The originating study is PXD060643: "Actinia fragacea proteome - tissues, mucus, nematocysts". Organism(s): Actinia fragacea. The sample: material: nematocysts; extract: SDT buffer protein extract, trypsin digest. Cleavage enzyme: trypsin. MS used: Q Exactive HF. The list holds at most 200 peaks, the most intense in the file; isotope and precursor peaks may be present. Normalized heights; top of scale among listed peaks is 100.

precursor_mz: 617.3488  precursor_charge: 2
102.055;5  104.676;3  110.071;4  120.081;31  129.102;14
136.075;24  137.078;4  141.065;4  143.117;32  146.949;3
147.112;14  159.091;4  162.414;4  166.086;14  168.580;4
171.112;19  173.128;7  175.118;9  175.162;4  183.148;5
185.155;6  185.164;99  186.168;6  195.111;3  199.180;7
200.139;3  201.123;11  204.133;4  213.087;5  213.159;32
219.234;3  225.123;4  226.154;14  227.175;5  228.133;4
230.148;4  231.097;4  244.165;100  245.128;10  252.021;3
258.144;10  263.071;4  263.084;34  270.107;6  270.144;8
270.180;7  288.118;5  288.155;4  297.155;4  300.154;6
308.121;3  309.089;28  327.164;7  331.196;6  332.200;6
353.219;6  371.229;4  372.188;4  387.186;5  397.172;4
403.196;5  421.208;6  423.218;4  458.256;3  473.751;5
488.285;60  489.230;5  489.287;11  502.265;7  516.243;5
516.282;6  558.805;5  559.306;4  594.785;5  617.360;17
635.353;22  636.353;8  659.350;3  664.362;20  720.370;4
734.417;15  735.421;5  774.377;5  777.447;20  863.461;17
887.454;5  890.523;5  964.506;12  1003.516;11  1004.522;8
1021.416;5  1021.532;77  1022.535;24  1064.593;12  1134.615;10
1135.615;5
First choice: VLGTEVFPFPK
Estimated confidence: 99%
Modifications: none
Calculated mass: 1232.6805 Da
Error: +2.1 ppm
Backbone bonds with an ion: 9 of 10
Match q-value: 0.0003
Source protein: Phosphatidylinositol-3-phosphatase SAC1 (LOC116296416, A0A6P8HY43)
Measured neutral mass: 1232.683 Da
Order taken from the database: P8-F9
Peak assignments:
102.055 E immonium
120.081 F immonium
129.102 y1-H2O
143.117 int(LG-CO)
147.112 y1
171.112 int(LG)
185.164 a2
186.168 a2 M+1
213.087 int(TE-H2O)
213.159 b2
226.154 y2-H2O
231.097 int(TE)
244.165 y2
245.128 int(FP)
270.107 int(GTE-H2O)
270.180 b3
288.118 int(GTE)
353.219 b4-H2O
371.229 b4
387.186 int(GTEV)
473.751 y8-H2O++
488.285 y4
489.287 y4 M+1
502.265 y9-H2O++
558.805 y10-H2O++
559.306 y10-H2O++ M+1
635.353 y5
636.353 y5 M+1
734.417 y6
735.421 y6 M+1
863.461 y7
964.506 y8
1003.516 y9-H2O
1004.522 y9-H2O M+1
1021.532 y9
1022.535 y9 M+1
1134.615 y10
1135.615 y10 M+1